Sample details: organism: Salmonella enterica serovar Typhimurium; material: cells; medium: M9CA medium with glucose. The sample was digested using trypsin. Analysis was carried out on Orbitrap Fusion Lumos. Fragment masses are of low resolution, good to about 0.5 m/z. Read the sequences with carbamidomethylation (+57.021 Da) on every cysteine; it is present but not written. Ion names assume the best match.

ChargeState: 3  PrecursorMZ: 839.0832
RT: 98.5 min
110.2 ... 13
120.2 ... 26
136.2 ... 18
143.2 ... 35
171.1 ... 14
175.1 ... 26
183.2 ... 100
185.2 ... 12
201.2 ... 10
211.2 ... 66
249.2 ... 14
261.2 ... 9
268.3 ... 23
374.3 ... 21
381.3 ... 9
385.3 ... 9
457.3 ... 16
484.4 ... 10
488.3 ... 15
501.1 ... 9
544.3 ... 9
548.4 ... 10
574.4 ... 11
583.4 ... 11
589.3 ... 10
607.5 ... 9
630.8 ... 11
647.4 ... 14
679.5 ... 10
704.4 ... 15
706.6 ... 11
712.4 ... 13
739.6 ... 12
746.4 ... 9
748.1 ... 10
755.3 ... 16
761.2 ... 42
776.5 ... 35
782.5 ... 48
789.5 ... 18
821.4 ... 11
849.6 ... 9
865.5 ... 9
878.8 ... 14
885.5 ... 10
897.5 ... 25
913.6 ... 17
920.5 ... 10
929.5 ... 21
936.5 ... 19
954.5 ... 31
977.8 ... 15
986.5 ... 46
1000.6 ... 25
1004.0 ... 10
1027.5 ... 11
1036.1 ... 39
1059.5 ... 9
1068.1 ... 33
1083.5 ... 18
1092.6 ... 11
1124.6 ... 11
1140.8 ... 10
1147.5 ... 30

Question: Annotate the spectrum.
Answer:
mz,ion
175.1,y(1)
201.2,y(3)(2+)
548.4,y(4)
647.4,y(5)
776.5,y(6)
913.6,y(7)
457.3,y(7)(2+)
1000.6,y(8)
1147.5,y(9)
574.4,y(9)(2+)
630.8,y(10)(2+)
704.4,y(11)(2+)
748.1,y(12)(2+)
821.4,y(13)(2+)
929.5,y(15)(2+)
986.5,y(16)(2+)
1068.1,y(17)(2+)
1124.6,y(18)(2+)
782.5,y(19)(3+)
171.1,b(2)
268.3,b(3)
381.3,b(4)
544.3,b(5)
143.2,a(2)
110.2,immonium H
120.2,immonium F
136.2,immonium Y

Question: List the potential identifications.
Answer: GLPLYNTDM[+15.9949]SFIFSHEVM[+15.9949]LLR (confidence 0.99)

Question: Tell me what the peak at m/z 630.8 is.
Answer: Identity of m/z 630.8: y(10)(2+) - the last 10 residues (IFSHEVMLLR), charge 2+.

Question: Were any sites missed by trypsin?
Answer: Missed cleavages: none.